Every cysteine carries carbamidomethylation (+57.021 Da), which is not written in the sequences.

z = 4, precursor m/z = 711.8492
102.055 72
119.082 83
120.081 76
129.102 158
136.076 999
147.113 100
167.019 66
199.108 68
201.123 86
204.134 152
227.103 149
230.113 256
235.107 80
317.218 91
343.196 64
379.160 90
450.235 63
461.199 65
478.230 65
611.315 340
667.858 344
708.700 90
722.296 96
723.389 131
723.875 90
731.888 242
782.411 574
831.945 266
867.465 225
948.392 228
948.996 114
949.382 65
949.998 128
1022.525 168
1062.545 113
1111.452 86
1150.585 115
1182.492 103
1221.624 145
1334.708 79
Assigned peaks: imm(E) (102.055); y(1)-H2O (129.102); imm(Y) (136.076); y(1) (147.113); PE-CO internal (199.108); VT internal (201.123); y(2) (204.134); PE internal (227.103); TQ internal (230.113); YA internal (235.107); y(3) (317.218); TQL internal (343.196); b(4) (379.160); a(5) (450.235); PEYA internal (461.199); b(5) (478.230); y(11)^2 (611.315); y(12)^2 (667.858); b(7) (722.296); y(13)^2 (731.888); y(14)^2 (782.411); y(15)^2 (831.945); y(16)^2 (867.465); b(9) (948.392); y(17)^2 (948.996); y(9) (1022.525); b(10) (1111.452); y(10) (1150.585); b(11) (1182.492); y(11) (1221.624); y(12) (1334.708)
Interpretation: ASYGVEDPEYAVTQLAQTTMRSELGK (prob. 0.99)
Modifications: none; Species: Homo sapiens; Precursor neutral mass: 2843.368 Da; Order taken from the database: A1-G4, E6-D7, P8-E9, T18-E23

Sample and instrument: This one is from Homo sapiens. Sample conditions: method: Q Exactive, LC-MS/MS. Digested with trypsin. The fragments were produced by HCD.